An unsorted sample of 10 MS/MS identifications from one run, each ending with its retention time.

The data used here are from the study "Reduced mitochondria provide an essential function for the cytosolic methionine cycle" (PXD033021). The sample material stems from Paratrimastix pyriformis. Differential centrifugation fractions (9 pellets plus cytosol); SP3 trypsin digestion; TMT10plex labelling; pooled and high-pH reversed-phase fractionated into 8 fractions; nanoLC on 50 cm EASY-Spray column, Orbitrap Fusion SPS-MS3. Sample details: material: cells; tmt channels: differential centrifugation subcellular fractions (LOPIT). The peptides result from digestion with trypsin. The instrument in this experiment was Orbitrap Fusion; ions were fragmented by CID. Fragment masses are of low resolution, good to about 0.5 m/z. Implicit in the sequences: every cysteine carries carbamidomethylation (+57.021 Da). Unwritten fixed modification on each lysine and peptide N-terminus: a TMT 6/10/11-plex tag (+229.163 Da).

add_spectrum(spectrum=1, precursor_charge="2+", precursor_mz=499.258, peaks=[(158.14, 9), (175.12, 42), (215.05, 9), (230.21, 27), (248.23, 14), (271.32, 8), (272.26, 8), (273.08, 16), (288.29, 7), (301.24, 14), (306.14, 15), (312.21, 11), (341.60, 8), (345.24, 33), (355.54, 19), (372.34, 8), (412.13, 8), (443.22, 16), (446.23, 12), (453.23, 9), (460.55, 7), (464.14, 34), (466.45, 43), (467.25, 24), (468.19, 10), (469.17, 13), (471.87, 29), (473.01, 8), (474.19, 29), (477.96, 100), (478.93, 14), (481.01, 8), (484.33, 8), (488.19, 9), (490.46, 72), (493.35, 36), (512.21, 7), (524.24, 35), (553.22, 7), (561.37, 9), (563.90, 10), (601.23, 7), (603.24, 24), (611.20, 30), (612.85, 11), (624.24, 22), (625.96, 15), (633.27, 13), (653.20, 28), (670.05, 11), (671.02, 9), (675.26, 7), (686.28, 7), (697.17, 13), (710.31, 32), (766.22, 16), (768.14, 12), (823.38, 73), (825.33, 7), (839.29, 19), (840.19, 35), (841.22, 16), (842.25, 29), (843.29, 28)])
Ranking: {"AAACYGR": 0.98}
Ions assigned:
| m/z | ion |
|---|---|
| 175.12 | y1 |
| 697.17 | y6 |
| 301.24 | b1 |
| 372.34 | b2 |
| 443.22 | b3 |
| 603.24 | b4 |
| 766.22 | b5 |
| 823.38 | b6 |
| 158.14 | y1-NH3 |
| 215.05 | y2-NH3 |
| 273.08 | a1 |
| 490.46 | precursor-H2O^2 |
RT (min): 34.7

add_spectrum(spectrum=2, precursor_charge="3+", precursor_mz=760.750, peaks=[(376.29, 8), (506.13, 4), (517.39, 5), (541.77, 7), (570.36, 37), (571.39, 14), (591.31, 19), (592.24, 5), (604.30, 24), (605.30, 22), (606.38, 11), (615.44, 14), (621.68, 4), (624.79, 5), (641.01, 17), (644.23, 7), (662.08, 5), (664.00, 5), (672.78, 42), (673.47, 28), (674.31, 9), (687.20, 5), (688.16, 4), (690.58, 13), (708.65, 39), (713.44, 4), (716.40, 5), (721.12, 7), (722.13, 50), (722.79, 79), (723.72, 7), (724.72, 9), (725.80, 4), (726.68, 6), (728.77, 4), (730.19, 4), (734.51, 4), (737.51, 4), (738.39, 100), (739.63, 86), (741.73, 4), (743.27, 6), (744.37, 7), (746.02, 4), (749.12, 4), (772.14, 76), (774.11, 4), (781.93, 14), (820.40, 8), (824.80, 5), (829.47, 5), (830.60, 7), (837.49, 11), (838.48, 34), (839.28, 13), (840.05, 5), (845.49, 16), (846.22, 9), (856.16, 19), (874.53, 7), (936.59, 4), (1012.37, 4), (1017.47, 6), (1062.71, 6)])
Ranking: {"WVEVMHAM[Oxidation]DVVPAPPK": 0.98}
Ions assigned:
| m/z | ion |
|---|---|
| 376.29 | y1 |
| 570.36 | y3 |
| 738.39 | y5 |
| 837.49 | y6 |
| 936.59 | y7 |
| 644.23 | b3 |
| 743.27 | b4 |
| 615.44 | b8^2 |
| 672.78 | b9^2 |
| 722.79 | b10^2 |
| 772.14 | b11^2 |
| 856.16 | b13^2 |
| 820.40 | b12^2 or y6-NH3 |
| 571.39 | y3+i |
RT (min): 110.3

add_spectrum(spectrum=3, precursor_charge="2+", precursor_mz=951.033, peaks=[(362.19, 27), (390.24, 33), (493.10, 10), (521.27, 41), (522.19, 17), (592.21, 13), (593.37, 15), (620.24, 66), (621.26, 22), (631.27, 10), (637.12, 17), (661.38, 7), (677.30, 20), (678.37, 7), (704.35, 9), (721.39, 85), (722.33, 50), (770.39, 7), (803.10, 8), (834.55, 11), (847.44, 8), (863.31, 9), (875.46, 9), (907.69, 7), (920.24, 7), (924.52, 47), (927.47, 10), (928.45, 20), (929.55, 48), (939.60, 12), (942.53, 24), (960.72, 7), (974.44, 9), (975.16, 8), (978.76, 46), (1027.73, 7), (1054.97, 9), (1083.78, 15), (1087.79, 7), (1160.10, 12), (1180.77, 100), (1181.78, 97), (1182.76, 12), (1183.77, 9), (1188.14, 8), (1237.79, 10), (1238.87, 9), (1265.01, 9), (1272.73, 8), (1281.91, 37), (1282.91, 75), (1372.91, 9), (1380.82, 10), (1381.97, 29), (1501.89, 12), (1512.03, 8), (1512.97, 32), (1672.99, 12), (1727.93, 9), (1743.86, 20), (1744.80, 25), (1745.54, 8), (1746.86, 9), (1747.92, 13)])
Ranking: {"CMVTPGVGQLVEILR": 0.99}
Ions assigned:
| m/z | ion |
|---|---|
| 927.47 | y8 |
| 1083.78 | y10 |
| 1180.77 | y11 |
| 1281.91 | y12 |
| 1380.82 | y13 |
| 1512.03 | y14 |
| 390.24 | b1 |
| 521.27 | b2 |
| 620.24 | b3 |
| 721.39 | b4 |
| 875.46 | b6 |
| 974.44 | b7 |
| 1272.73 | b10 |
| 704.35 | b4-NH3 |
| 362.19 | a1 |
| 592.21 | a3 |
| 847.44 | a6 |
| 522.19 | b2+i |
| 621.26 | b3+i |
| 722.33 | b4+i |
RT (min): 141.0

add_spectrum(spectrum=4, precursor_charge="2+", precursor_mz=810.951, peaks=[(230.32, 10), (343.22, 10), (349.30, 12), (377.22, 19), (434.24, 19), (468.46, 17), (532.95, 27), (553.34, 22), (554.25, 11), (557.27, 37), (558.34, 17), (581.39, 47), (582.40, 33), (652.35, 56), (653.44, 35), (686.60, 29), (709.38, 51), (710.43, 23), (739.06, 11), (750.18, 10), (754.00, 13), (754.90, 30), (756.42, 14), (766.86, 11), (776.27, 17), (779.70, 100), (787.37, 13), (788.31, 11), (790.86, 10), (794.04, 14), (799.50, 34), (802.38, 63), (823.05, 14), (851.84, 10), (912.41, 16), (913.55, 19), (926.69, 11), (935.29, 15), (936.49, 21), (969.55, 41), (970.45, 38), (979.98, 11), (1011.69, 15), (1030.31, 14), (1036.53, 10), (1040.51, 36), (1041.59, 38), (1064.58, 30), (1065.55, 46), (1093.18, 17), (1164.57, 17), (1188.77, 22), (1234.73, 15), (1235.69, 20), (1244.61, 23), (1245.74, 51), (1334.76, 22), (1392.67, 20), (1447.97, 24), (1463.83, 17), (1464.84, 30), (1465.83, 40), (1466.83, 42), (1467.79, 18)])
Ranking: {"FGFAGPEEVAVLR": 0.99}
Ions assigned:
| m/z | ion |
|---|---|
| 557.27 | y5 |
| 686.60 | y6 |
| 912.41 | y8 |
| 969.55 | y9 |
| 1040.51 | y10 |
| 1244.61 | y12 |
| 377.22 | b1 |
| 434.24 | b2 |
| 581.39 | b3 |
| 652.35 | b4 |
| 709.38 | b5 |
| 935.29 | b7 |
| 1064.58 | b8 |
| 1234.73 | b10 |
| 349.30 | a1 |
| 553.34 | a3 |
| 802.38 | precursor-H2O^2 |
| 558.34 | y5+i |
| 710.43 | b5+i |
RT (min): 123.6

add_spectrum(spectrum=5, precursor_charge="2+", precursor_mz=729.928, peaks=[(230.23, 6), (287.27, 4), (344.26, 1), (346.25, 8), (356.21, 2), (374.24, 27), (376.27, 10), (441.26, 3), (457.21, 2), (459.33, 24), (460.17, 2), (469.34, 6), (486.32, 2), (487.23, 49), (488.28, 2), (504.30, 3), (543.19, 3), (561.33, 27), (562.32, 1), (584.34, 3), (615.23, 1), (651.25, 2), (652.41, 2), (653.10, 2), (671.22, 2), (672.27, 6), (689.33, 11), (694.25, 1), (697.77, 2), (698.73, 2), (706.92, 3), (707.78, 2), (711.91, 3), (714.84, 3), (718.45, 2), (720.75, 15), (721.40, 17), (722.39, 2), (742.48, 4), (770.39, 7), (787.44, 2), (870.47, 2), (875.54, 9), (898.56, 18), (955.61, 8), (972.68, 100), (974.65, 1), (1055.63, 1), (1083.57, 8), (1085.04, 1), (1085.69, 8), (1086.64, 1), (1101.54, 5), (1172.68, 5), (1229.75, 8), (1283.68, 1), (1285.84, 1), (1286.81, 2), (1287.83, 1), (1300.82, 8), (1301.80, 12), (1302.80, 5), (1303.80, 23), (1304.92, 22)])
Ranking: {"GSLPWQGQK": 0.99}
Ions assigned:
| m/z | ion |
|---|---|
| 376.27 | y1 |
| 504.30 | y2 |
| 561.33 | y3 |
| 689.33 | y4 |
| 875.54 | y5 |
| 972.68 | y6 |
| 1085.69 | y7 |
| 1172.68 | y8 |
| 287.27 | b1 |
| 374.24 | b2 |
| 487.23 | b3 |
| 584.34 | b4 |
| 770.39 | b5 |
| 898.56 | b6 |
| 1083.57 | b8 |
| 486.32 | y2-H2O |
| 672.27 | y4-NH3 |
| 469.34 | b3-H2O |
| 346.25 | a2 |
| 459.33 | a3 |
| 742.48 | a5 |
| 870.47 | a6 |
| 720.75 | precursor-H2O^2 |
| 488.28 | b3+i |
| 562.32 | y3+i |
| 1086.64 | y7+i |
RT (min): 82.4

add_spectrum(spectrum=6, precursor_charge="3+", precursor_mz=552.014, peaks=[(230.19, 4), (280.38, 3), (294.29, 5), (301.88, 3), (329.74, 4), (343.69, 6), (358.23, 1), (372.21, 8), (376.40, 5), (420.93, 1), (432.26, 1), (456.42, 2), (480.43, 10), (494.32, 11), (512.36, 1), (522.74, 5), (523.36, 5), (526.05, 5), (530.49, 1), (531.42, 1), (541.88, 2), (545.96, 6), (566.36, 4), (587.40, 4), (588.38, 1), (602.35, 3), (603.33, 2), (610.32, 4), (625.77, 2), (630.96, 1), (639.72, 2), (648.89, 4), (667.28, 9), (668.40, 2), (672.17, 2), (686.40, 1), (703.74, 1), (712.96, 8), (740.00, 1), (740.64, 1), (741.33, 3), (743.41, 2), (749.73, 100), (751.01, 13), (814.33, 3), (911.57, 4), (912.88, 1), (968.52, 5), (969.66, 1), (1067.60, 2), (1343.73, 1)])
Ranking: {"KVGPFGSFK": 0.99}
Ions assigned:
| m/z | ion |
|---|---|
| 376.40 | y1 |
| 523.36 | y2 |
| 610.32 | y3 |
| 667.28 | y4 |
| 814.33 | y5 |
| 911.57 | y6 |
| 968.52 | y7 |
| 1067.60 | y8 |
| 587.40 | b1 |
| 294.29 | b1^2 |
| 343.69 | b2^2 |
| 743.41 | b3 |
| 372.21 | b3^2 |
| 494.32 | b5^2 |
| 522.74 | b6^2 |
| 566.36 | b7^2 |
| 639.72 | b8^2 |
| 545.96 | precursor-H2O^3 |
| 588.38 | b1+i |
| 668.40 | y4+i |
RT (min): 85.0

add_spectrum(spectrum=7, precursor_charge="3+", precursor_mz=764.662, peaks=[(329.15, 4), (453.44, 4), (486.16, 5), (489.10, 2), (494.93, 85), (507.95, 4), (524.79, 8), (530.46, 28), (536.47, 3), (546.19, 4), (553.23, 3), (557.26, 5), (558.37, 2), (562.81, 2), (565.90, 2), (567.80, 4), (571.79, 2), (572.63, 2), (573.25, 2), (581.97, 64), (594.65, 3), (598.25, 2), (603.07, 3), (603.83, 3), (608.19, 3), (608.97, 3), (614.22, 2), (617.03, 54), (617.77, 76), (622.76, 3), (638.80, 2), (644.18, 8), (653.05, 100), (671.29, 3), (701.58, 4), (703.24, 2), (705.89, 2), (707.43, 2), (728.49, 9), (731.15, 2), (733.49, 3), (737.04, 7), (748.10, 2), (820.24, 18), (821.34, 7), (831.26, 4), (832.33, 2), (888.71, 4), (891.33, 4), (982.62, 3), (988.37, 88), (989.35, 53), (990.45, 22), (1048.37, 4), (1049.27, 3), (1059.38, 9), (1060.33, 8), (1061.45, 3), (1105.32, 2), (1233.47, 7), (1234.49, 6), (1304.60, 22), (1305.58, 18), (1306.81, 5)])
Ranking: {"QQAGGCGCGGAAPAGGCGCGPR": 0.99}
Ions assigned:
| m/z | ion |
|---|---|
| 329.15 | y3 |
| 546.19 | y5 |
| 820.24 | y8 |
| 891.33 | y9 |
| 988.37 | y10 |
| 494.93 | y10^2 |
| 1059.38 | y11 |
| 530.46 | y11^2 |
| 565.90 | y12^2 |
| 622.76 | y14^2 |
| 486.16 | b2 |
| 557.26 | b3 |
| 671.29 | b5 |
| 1048.37 | b8 |
| 581.97 | b10^2 |
| 1233.47 | b11 |
| 617.03 | b11^2 |
| 1304.60 | b12 |
| 653.05 | b12^2 |
| 608.19 | b11-H2O^2 |
| 644.18 | b12-H2O^2 or b12-NH3^2 |
| 558.37 | b3+i |
| 821.34 | y8+i |
| 989.35 | y10+i |
| 1049.27 | b8+i |
| 1060.33 | y11+i |
| 1234.49 | b11+i |
| 1305.58 | b12+i |
RT (min): 39.6

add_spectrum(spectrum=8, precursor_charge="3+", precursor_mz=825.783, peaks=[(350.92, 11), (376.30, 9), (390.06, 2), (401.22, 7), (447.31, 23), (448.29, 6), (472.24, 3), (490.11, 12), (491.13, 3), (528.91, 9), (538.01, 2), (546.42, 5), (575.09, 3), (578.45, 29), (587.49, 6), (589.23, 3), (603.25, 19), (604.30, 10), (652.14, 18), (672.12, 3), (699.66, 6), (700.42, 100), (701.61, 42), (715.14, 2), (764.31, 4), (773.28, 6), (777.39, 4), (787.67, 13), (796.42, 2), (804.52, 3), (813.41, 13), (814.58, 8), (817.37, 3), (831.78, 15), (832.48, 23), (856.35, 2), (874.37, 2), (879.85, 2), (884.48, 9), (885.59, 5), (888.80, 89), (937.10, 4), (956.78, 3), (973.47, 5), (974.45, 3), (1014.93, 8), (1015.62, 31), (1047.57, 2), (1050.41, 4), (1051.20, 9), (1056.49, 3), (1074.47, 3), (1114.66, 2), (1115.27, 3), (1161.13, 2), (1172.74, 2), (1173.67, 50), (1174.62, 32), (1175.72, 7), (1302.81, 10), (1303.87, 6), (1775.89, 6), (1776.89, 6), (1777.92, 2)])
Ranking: {"CGPSGEGVTVPASYALPGVAK": 0.99}
Ions assigned:
| m/z | ion |
|---|---|
| 376.30 | y1 |
| 546.42 | y3 |
| 700.42 | y5 |
| 350.92 | y5^2 |
| 813.41 | y6 |
| 884.48 | y7 |
| 1047.57 | y8 |
| 1302.81 | y11 |
| 652.14 | y11^2 |
| 390.06 | b1 |
| 817.37 | b6 |
| 874.37 | b7 |
| 973.47 | b8 |
| 1074.47 | b9 |
| 1173.67 | b10 |
| 587.49 | b10^2 |
| 715.14 | b13^2 |
| 831.78 | b15^2 |
| 1775.89 | b16 |
| 888.80 | b16^2 |
| 937.10 | b17^2 |
| 856.35 | b7-H2O |
| 1056.49 | b9-H2O |
| 578.45 | b10-H2O^2 |
| 787.67 | b14-H2O^2 |
| 447.31 | y2 or b2 |
| 1014.93 | b19^2 or y19^2 |
| 814.58 | y6+i |
| 885.59 | y7+i |
| 974.45 | b8+i |
| 1174.62 | b10+i |
| 1303.87 | y11+i |
| 1776.89 | b16+i |
RT (min): 112.8

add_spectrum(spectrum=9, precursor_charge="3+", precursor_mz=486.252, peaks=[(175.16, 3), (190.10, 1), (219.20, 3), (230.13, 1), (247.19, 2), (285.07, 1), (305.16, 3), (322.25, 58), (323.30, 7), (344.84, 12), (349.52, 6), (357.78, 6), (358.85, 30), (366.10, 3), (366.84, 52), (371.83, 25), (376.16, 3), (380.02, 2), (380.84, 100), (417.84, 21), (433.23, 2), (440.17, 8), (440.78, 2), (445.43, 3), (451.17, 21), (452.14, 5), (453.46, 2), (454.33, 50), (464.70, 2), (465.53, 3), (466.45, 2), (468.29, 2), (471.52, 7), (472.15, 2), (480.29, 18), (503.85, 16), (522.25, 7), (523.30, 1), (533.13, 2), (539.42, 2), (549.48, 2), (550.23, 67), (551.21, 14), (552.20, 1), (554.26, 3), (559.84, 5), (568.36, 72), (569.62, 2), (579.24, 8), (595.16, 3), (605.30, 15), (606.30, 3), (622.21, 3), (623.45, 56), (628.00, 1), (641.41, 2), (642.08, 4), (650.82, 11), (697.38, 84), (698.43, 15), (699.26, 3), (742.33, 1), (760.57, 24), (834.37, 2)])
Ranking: {"EYTHFVEFR": 0.99}
Ions assigned:
| m/z | ion |
|---|---|
| 175.16 | y1 |
| 322.25 | y2 |
| 451.17 | y3 |
| 697.38 | y5 |
| 834.37 | y6 |
| 417.84 | y6^2 |
| 366.84 | y8^3 |
| 522.25 | b2 |
| 623.45 | b3 |
| 760.57 | b4 |
| 380.84 | b4^2 |
| 454.33 | b5^2 |
| 503.85 | b6^2 |
| 568.36 | b7^2 |
| 642.08 | b8^2 |
| 305.16 | y2-NH3 |
| 433.23 | y3-H2O |
| 605.30 | b3-H2O |
| 371.83 | b4-H2O^2 |
| 550.23 | y4 or y8^2 |
| 480.29 | precursor-H2O^3 |
| 452.14 | y3+i |
| 523.30 | b2+i |
| 606.30 | b3-H2O+i |
| 698.43 | y5+i |
RT (min): 78.8

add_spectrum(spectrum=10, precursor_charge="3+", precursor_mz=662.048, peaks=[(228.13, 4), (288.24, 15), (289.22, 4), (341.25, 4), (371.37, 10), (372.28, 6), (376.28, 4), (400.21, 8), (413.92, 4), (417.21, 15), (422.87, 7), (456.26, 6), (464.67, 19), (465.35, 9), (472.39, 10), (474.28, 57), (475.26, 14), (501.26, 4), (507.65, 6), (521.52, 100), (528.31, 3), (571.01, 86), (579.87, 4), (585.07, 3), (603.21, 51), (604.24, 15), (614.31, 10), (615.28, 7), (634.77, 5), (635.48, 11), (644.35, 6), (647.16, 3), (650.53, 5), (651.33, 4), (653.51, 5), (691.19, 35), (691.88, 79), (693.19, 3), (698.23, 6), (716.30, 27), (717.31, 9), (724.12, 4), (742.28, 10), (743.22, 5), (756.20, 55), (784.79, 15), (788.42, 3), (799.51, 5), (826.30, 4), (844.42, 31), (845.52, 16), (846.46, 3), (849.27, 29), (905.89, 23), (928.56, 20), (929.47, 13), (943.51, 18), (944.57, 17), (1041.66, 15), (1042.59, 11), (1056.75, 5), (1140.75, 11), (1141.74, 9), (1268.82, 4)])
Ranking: {"VTALQGEIVQLEGELR": 0.99}
Ions assigned:
| m/z | ion |
|---|---|
| 288.24 | y2 |
| 417.21 | y3 |
| 474.28 | y4 |
| 603.21 | y5 |
| 716.30 | y6 |
| 844.42 | y7 |
| 422.87 | y7^2 |
| 943.51 | y8 |
| 472.39 | y8^2 |
| 1056.75 | y9 |
| 501.26 | b3 |
| 614.31 | b4 |
| 799.51 | b6 |
| 928.56 | b7 |
| 1041.66 | b8 |
| 521.52 | b8^2 |
| 1140.75 | b9 |
| 571.01 | b9^2 |
| 1268.82 | b10 |
| 691.88 | b11^2 |
| 756.20 | b12^2 |
| 784.79 | b13^2 |
| 849.27 | b14^2 |
| 905.89 | b15^2 |
| 456.26 | y4-H2O |
| 400.21 | y3-NH3 or b6^2 |
| 742.28 | y13^2 or b5 |
| 475.26 | y4+i |
| 604.24 | y5+i |
| 717.31 | y6+i |
| 845.52 | y7+i |
| 929.47 | b7+i |
| 1042.59 | b8+i |
| 1141.74 | b9+i |
RT (min): 144.4